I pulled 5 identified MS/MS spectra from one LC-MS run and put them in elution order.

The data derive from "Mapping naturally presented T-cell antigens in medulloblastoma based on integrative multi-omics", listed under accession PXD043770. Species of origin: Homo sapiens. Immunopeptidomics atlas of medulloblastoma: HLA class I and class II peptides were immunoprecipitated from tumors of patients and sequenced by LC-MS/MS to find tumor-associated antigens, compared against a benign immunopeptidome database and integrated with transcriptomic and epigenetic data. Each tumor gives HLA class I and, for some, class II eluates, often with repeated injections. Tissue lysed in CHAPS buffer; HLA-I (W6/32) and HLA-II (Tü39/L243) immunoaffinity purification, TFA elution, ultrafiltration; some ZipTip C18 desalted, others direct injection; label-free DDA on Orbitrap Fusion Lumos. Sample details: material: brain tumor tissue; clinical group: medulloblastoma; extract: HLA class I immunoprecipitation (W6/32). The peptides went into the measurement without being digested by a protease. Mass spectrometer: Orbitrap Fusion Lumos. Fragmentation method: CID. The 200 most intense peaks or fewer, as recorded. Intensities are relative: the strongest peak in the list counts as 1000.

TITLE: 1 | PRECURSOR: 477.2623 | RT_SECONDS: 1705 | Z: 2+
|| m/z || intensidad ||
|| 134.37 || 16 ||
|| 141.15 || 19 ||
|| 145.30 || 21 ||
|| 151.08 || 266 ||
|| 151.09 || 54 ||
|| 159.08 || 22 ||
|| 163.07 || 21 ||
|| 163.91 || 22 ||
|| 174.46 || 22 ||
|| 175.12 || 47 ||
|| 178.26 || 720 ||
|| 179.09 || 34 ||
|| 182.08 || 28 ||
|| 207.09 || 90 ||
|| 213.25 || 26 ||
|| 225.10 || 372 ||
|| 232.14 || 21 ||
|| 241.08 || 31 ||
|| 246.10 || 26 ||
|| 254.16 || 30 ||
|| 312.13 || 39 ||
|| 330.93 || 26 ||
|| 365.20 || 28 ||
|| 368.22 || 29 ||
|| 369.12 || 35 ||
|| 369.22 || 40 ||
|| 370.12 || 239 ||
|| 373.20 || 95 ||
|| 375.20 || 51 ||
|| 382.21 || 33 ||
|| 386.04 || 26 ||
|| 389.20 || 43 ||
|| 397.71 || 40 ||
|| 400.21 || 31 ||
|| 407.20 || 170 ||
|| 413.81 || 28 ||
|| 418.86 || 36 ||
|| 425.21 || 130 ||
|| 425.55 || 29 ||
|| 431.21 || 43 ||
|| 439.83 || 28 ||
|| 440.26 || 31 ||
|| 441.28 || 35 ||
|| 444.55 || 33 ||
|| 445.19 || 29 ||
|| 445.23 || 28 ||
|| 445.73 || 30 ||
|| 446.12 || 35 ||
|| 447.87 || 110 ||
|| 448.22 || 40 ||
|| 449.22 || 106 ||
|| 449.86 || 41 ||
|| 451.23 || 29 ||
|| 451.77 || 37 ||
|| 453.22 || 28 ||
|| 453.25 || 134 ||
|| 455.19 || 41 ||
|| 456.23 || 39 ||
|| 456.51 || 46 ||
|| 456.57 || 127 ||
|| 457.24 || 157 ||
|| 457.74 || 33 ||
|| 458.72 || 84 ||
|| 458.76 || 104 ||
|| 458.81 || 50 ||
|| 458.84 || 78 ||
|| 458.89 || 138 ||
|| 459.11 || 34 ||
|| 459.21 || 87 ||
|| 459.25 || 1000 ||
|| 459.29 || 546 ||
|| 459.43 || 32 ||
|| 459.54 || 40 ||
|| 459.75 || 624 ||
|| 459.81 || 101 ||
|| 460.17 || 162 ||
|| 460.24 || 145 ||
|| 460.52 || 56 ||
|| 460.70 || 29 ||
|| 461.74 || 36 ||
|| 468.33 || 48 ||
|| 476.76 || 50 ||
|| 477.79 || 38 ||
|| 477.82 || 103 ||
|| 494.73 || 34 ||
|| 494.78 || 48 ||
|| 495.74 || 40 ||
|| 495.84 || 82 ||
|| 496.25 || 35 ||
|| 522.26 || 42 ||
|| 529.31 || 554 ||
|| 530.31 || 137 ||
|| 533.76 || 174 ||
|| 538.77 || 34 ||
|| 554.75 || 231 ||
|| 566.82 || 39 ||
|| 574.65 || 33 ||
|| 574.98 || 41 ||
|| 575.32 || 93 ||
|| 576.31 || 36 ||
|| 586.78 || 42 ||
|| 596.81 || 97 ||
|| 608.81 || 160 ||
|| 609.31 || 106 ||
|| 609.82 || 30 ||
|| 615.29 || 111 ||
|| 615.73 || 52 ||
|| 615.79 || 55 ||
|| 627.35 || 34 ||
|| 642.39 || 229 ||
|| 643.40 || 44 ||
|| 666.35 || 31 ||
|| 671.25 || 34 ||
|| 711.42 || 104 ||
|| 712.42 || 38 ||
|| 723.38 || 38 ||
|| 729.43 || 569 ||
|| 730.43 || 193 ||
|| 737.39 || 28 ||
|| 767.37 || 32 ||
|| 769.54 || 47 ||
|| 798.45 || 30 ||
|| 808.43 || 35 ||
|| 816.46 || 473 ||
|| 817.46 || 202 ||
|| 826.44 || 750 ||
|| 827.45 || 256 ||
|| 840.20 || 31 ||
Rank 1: HSSLPGLSR (secure)
Calculated mass: 952.5090 Da
Identified fragments: y1 = 175.12 | b2-H2O = 207.09 | b2 = 225.10 | b3 = 312.13 | b4-H2O = 407.20 | b4 = 425.21 | y5 = 529.31 | y5 13C = 530.31 | y6 = 642.39 | y6 13C = 643.40 | y7-H2O = 711.42 | y7-H2O 13C = 712.42 | y7 = 729.43 | y7 13C = 730.43 | y8-H2O = 798.45 | y8 = 816.46 | y8 13C = 817.46

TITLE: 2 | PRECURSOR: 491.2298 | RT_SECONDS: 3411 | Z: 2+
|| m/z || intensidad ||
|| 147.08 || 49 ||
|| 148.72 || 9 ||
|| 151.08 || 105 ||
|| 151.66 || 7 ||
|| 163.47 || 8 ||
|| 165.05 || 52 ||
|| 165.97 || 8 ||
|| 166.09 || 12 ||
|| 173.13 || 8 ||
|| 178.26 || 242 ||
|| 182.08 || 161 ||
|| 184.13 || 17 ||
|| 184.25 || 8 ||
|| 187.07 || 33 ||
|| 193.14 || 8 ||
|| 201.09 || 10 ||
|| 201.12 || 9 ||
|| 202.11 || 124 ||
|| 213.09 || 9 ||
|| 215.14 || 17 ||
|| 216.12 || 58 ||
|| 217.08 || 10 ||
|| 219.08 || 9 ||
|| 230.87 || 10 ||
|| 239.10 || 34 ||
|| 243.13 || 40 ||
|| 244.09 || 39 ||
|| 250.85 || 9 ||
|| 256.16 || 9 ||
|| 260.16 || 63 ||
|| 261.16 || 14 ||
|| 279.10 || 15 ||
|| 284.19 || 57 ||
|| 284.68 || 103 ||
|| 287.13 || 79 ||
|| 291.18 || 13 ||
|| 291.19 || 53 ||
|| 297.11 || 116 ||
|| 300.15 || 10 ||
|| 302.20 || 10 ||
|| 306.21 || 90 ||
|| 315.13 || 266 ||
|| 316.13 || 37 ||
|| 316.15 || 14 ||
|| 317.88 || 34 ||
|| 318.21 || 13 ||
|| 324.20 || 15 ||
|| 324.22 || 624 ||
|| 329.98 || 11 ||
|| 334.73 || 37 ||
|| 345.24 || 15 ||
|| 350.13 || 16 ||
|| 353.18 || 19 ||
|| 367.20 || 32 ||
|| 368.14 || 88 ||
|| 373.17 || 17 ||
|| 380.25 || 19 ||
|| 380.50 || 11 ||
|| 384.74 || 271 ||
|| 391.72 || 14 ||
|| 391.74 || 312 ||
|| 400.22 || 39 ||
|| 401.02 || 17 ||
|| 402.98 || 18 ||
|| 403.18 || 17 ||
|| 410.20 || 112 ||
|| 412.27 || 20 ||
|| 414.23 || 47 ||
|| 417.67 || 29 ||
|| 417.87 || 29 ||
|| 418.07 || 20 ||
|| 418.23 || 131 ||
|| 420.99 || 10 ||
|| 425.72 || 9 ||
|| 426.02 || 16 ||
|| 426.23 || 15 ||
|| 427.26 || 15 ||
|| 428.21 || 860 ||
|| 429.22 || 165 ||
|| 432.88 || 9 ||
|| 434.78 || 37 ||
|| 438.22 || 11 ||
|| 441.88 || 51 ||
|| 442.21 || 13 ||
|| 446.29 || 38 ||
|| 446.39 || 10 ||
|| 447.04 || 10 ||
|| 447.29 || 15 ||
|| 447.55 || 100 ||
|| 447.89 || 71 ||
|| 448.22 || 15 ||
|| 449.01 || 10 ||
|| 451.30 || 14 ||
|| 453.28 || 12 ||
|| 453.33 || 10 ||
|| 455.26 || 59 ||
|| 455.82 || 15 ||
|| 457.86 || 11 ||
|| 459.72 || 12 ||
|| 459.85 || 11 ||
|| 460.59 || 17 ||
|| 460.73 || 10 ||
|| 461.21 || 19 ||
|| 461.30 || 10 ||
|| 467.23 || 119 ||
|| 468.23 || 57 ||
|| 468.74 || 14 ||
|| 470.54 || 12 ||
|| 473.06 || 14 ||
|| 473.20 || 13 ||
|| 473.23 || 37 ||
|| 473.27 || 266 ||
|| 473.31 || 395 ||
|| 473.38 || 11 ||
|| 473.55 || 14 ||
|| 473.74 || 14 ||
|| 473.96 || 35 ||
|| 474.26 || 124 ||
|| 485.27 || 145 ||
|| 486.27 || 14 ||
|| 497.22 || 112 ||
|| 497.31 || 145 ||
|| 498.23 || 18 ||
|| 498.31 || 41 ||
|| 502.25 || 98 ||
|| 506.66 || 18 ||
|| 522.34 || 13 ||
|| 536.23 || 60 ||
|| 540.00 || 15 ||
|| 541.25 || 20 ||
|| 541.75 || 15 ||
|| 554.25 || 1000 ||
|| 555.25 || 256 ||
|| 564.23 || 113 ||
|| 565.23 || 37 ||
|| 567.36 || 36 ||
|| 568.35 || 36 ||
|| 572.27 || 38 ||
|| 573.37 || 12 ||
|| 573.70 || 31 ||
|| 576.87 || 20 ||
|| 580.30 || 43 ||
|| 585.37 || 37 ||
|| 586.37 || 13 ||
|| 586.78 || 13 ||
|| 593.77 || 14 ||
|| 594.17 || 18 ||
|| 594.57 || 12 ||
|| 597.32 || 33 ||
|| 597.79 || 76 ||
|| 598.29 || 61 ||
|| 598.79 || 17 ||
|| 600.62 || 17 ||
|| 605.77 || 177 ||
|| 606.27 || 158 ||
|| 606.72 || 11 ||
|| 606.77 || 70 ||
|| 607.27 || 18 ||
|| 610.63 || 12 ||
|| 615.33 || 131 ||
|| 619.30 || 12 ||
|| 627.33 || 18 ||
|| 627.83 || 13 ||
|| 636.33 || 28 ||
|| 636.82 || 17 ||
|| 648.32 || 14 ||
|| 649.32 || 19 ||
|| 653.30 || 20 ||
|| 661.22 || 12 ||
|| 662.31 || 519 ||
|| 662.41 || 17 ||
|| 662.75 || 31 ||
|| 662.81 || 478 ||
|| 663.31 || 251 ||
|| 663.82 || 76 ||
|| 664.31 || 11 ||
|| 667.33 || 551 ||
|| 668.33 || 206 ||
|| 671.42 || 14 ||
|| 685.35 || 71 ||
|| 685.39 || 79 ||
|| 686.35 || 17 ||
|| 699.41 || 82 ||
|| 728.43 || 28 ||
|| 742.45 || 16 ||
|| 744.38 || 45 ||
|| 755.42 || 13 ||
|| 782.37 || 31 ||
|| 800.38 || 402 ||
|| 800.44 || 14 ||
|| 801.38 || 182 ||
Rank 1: GEGAIGSLDY (secure)
Calculated mass: 980.4451 Da
Identified fragments: y1 = 182.08 | b2 = 187.07 | b3 = 244.09 | y2-H2O = 279.10 | a4 = 287.13 | y2 = 297.11 | b4 = 315.13 | b4 13C = 316.13 | internal SLD = 316.15 | internal GSLD = 373.17 | a5 = 400.22 | b5-H2O = 410.20 | b5 = 428.21 | b5 13C = 429.22 | b6-H2O = 467.23 | b6-H2O 13C = 468.23 | y4 = 497.22 | y4 13C = 498.23 | y5-H2O = 536.23 | y5 = 554.25 | y5 13C = 555.25 | b7 = 572.27 | y6-H2O = 649.32 | y6 = 667.33 | y6 13C = 668.33 | b8 = 685.35 | b8 13C = 686.35 | b9-H2O = 782.37 | b9 = 800.38 | b9 13C = 801.38

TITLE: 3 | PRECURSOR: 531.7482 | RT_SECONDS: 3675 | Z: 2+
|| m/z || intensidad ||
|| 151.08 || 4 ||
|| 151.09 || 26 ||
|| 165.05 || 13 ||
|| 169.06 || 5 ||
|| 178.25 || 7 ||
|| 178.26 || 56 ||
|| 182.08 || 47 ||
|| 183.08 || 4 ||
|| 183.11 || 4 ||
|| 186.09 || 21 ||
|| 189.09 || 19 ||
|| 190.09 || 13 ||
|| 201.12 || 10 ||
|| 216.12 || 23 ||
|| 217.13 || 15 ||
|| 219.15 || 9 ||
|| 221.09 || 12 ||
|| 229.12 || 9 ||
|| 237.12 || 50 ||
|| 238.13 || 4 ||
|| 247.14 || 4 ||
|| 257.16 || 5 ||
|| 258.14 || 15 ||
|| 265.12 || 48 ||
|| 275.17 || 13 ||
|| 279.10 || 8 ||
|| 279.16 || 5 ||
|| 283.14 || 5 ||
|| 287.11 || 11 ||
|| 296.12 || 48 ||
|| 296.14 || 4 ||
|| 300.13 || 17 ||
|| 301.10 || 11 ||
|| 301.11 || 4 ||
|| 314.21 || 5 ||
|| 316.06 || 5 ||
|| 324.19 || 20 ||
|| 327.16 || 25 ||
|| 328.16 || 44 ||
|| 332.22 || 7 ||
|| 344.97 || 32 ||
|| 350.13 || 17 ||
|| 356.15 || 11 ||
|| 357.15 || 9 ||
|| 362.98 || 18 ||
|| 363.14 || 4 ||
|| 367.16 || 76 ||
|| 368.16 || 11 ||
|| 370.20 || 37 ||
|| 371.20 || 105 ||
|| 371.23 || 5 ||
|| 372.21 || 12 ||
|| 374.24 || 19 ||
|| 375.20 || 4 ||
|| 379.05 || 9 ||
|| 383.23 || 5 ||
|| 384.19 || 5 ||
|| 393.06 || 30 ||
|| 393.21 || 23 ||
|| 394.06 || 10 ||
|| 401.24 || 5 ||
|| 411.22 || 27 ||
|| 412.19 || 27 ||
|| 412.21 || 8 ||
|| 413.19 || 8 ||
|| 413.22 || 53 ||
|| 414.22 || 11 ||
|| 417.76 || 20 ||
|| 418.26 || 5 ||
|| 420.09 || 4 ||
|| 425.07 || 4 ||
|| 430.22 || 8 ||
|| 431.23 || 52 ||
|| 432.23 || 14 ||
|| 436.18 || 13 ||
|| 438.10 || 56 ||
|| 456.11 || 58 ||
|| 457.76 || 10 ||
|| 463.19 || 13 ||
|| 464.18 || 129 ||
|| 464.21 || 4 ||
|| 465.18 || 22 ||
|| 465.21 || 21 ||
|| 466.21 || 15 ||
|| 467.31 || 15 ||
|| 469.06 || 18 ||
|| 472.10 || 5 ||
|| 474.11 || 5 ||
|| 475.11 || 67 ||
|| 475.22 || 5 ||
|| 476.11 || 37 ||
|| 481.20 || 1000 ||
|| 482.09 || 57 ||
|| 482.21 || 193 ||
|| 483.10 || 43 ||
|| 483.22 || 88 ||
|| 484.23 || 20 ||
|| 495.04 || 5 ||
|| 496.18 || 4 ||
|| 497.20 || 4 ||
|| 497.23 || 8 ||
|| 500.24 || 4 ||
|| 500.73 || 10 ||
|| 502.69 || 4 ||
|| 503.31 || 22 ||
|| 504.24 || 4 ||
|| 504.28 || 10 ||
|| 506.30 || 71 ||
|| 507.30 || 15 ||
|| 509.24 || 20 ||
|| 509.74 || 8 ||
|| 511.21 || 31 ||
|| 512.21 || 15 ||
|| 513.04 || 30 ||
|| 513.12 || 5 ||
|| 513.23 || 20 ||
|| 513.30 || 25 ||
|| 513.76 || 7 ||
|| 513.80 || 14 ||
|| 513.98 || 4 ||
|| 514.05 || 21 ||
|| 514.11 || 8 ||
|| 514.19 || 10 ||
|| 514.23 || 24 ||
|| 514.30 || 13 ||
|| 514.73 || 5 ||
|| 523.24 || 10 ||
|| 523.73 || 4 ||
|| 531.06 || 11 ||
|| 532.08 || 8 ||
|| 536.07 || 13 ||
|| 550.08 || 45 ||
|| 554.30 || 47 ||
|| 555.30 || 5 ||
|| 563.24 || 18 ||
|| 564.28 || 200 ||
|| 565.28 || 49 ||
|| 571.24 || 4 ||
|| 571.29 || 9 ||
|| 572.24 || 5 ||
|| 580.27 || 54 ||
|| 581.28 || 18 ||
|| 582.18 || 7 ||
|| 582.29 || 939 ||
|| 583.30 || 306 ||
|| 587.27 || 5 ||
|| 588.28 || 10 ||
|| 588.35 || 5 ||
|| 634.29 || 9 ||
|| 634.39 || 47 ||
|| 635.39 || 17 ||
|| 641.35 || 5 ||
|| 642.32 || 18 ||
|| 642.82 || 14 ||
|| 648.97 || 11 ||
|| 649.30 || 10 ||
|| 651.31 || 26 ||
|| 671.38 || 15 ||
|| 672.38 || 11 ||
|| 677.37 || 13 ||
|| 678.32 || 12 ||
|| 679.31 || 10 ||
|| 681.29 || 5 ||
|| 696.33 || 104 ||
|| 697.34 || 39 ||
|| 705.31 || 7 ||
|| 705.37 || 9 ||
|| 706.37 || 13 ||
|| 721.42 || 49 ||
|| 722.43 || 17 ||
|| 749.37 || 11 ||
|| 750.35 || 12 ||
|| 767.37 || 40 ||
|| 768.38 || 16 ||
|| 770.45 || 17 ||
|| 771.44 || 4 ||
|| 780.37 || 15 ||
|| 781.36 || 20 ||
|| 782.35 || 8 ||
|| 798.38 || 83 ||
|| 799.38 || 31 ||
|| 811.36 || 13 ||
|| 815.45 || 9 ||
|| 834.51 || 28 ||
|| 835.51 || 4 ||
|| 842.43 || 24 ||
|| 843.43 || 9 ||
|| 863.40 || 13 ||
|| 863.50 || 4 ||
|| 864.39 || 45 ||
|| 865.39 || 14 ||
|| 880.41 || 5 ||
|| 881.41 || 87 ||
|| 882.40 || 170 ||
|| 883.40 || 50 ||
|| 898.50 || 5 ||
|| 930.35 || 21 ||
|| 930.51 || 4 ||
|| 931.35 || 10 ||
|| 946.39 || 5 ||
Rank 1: TYFAVNANY (secure)
Calculated mass: 1061.4818 Da
Identified fragments: y1 = 182.08 | y1 13C = 183.08 | internal NA = 186.09 | a2 = 237.12 | a2 13C = 238.13 | b2 = 265.12 | y2-NH3 = 279.10 | y2 = 296.12 | internal NAN = 300.13 | y3-NH3 = 350.13 | y3 = 367.16 | y3 13C = 368.16 | a3 = 384.19 | b3 = 412.19 | b3 13C = 413.19 | y4-H2O = 463.19 | y4-NH3 = 464.18 | y4-NH3 13C = 465.18 | b4-H2O = 465.21 | y4 = 481.20 | y4 13C = 482.21 | b4 = 483.22 | b4 13C = 484.23 | parent-NH3++ = 523.24 | parent-NH3++ 13C = 523.73 | a5 = 554.30 | a5 13C = 555.30 | y5-NH3 = 563.24 | b5-H2O = 564.28 | b5-H2O 13C = 565.28 | y5 = 580.27 | y5 13C = 581.28 | b5 = 582.29 | b5 13C = 583.30 | y6-NH3 = 634.29 | y6 = 651.31 | b6-H2O = 678.32 | b6-NH3 = 679.31 | b6 = 696.33 | b6 13C = 697.34 | b7-H2O = 749.37 | b7-NH3 = 750.35 | b7 = 767.37 | b7 13C = 768.38 | y7-NH3 = 781.36 | y7-NH3 13C = 782.35 | y7 = 798.38 | y7 13C = 799.38 | b8-H2O = 863.40 | b8-NH3 = 864.39 | b8-NH3 13C = 865.39 | b8 = 881.41

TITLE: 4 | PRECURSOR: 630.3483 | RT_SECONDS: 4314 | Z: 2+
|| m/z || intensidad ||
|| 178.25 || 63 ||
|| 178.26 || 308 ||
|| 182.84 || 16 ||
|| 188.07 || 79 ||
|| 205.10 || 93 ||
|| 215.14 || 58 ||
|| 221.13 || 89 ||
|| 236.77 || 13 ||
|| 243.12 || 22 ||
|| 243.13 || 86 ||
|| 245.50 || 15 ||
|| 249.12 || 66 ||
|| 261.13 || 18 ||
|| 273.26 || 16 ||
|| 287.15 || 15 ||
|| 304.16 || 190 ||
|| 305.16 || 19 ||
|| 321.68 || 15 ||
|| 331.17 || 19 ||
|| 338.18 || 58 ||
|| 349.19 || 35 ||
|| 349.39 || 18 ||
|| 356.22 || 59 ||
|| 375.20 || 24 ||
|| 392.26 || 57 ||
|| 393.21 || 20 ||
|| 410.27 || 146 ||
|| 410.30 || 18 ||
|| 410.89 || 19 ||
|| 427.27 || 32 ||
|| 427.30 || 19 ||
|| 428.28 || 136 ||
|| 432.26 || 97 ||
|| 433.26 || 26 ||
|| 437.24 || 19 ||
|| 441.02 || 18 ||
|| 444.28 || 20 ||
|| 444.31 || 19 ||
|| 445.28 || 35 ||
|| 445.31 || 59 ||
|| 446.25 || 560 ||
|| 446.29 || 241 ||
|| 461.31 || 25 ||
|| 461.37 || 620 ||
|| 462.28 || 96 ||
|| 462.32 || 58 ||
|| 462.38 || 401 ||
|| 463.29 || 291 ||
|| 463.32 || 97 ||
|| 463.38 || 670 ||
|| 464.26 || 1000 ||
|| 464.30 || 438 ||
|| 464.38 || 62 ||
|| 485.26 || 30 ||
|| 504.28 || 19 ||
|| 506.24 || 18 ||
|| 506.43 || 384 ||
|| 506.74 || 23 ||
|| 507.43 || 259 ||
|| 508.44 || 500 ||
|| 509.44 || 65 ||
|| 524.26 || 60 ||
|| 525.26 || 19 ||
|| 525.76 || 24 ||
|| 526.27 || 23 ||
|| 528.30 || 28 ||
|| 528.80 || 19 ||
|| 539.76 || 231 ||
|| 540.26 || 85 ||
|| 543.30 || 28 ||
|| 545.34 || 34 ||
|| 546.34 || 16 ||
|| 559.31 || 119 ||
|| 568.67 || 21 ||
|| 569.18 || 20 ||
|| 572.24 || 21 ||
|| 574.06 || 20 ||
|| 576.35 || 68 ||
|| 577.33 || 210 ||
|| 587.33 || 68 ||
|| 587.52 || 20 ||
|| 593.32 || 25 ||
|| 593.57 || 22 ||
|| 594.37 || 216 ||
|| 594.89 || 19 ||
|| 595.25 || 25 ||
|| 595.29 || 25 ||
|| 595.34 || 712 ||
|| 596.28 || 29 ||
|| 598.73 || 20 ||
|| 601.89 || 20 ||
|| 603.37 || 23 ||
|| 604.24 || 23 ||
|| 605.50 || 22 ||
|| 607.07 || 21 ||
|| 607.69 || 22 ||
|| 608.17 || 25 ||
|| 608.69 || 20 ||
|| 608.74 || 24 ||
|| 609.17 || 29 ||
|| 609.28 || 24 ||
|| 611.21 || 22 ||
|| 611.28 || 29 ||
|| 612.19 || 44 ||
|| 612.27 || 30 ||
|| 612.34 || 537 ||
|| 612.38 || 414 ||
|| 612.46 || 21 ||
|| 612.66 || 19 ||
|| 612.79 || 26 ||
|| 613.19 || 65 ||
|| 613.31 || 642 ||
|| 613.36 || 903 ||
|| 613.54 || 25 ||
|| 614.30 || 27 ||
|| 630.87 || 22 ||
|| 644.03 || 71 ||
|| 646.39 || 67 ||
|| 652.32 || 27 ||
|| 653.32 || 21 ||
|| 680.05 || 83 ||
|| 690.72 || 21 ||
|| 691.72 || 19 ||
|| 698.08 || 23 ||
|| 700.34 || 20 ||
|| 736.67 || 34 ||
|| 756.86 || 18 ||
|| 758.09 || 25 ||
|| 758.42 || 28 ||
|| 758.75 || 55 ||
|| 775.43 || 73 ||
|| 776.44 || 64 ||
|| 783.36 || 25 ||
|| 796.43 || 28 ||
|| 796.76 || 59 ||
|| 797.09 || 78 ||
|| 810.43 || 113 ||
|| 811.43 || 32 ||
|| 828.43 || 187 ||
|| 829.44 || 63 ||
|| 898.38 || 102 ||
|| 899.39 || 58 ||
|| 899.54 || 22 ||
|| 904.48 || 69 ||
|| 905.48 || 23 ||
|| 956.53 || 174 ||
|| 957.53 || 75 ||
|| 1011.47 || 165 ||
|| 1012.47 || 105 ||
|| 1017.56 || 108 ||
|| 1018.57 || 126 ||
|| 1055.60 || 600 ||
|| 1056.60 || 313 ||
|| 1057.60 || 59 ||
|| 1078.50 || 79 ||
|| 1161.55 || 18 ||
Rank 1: IELEETIKVW (probable)
Calculated mass: 1258.6809 Da
Identified fragments: y1 = 205.10 | a2 = 215.14 | b2 = 243.13 | y2 = 304.16 | b3 = 356.22 | y3 = 432.26 | y3 13C = 433.26 | b4 = 485.26 | b9++ = 528.30 | b9++ 13C = 528.80 | y4 = 545.34 | y4 13C = 546.34 | b5 = 614.30 | y5 = 646.39 | y6-NH3 = 758.42 | y6 = 775.43 | y6 13C = 776.44 | b7-H2O = 810.43 | b7-H2O 13C = 811.43 | b7 = 828.43 | b7 13C = 829.44 | y7 = 904.48 | y7 13C = 905.48 | b8 = 956.53 | b8 13C = 957.53 | y8 = 1017.56 | y8 13C = 1018.57 | b9 = 1055.60 | b9 13C = 1056.60 | b9 13C2 = 1057.60
Looks chimeric with: TFIDMQWRY [z=2] - b2 = 249.12 | y2 = 338.18 | y3 = 524.26 | y4 = 652.32 | y5 = 783.36 | y6 = 898.38 | y7 = 1011.47

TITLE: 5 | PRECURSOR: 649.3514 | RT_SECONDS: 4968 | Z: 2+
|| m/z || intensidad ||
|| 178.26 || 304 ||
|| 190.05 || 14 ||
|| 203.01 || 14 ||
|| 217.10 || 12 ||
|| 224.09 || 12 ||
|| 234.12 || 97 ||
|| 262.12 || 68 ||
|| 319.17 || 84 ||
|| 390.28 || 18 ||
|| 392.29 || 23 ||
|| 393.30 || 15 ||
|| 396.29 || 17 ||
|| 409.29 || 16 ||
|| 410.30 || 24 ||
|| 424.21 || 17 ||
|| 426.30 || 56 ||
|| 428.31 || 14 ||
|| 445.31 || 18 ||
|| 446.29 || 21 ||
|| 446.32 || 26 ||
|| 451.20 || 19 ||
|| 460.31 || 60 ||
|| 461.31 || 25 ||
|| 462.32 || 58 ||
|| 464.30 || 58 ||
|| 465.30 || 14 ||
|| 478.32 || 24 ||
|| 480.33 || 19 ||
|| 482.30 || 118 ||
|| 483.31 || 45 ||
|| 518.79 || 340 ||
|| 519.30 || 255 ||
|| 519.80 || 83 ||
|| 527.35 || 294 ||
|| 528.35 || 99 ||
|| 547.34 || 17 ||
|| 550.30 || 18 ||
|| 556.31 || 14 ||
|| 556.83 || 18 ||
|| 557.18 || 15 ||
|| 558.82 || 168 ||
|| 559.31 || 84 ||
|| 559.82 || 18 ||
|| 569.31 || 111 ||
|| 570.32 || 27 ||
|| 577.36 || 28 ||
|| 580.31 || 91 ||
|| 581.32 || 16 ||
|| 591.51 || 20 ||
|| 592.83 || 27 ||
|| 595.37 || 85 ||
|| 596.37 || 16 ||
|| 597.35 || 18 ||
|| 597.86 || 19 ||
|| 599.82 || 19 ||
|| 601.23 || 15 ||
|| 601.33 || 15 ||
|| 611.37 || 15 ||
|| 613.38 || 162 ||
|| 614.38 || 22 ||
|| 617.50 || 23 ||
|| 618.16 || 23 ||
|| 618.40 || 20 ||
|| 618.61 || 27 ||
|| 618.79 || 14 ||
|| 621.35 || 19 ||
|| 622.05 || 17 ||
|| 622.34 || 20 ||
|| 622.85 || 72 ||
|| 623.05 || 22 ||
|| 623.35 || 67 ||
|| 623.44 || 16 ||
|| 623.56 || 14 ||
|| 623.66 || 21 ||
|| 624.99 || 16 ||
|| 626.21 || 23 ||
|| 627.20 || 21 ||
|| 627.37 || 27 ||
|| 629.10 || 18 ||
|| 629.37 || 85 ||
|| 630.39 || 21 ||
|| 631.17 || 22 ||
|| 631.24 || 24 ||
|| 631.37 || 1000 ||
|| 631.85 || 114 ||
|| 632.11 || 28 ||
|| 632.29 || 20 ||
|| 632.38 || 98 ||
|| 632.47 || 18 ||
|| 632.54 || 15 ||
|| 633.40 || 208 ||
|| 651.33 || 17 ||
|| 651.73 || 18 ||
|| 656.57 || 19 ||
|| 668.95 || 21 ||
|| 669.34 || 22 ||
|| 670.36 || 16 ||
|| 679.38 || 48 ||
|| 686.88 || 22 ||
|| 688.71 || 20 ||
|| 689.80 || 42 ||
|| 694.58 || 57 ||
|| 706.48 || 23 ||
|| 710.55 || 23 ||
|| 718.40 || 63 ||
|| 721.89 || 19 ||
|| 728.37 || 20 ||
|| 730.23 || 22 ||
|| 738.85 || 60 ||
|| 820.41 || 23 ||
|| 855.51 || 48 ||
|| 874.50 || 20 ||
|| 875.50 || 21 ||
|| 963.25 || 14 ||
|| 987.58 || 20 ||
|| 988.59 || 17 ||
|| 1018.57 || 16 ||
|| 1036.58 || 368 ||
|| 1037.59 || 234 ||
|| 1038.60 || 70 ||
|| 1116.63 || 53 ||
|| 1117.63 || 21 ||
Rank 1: NFPFLVRLEY (secure)
Calculated mass: 1296.6867 Da
Identified fragments: a2 = 234.12 | b2 = 262.12 | y3 = 424.21 | y8++ = 518.79 | y8++ 13C = 519.30 | y8++ 13C2 = 519.80 | b9-NH3++ = 550.30 | b9++ = 558.82 | b9++ 13C = 559.31 | b9++ 13C2 = 559.82 | y4 = 580.31 | y4 13C = 581.32 | internal PFLVR = 613.38 | internal PFLVR 13C = 614.38 | y5 = 679.38 | b6 = 718.40 | b7 = 874.50 | b7 13C = 875.50 | b8 = 987.58 | b8 13C = 988.59 | y8-H2O = 1018.57 | y8 = 1036.58 | y8 13C = 1037.59 | y8 13C2 = 1038.60 | b9 = 1116.63 | b9 13C = 1117.63